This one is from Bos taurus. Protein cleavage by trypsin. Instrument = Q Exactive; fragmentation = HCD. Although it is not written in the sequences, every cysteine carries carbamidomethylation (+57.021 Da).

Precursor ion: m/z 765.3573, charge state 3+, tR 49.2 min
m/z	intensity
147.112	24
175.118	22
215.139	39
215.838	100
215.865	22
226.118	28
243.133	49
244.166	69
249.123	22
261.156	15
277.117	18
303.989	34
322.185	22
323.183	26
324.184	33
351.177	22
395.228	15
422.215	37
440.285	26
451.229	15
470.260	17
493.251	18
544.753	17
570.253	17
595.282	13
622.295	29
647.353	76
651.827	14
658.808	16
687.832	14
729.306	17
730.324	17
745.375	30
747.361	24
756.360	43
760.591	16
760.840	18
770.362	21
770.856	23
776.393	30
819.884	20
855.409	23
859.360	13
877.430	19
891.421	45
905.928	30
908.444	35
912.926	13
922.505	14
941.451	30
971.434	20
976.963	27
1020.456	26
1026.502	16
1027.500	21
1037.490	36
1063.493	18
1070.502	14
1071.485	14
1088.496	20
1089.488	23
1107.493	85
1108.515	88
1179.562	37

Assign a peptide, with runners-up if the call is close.
FENKPQSQEVSEDEPVEFR
Reliability: 0.99
Competing matches: none

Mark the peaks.
y1 (175.118), y2 (322.185), y3 (451.229), y3^2+ (226.118), y5 (647.353), y6 (776.393), y7 (891.421), y8 (1020.456), y9 (1107.493), b2 (277.117), b9 (1088.496), b9^2+ (544.753), y9-H2O (1089.488), b8-H2O (941.451), a2 (249.123), int. PQSQE (570.253)

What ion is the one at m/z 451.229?
The peak at m/z 451.229 is y3: the last 3 residues (EFR), charge 1+.

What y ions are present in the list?
y1, y2, y3, y5, y6, y7, y8 and y9.

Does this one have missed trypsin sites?
No site was missed.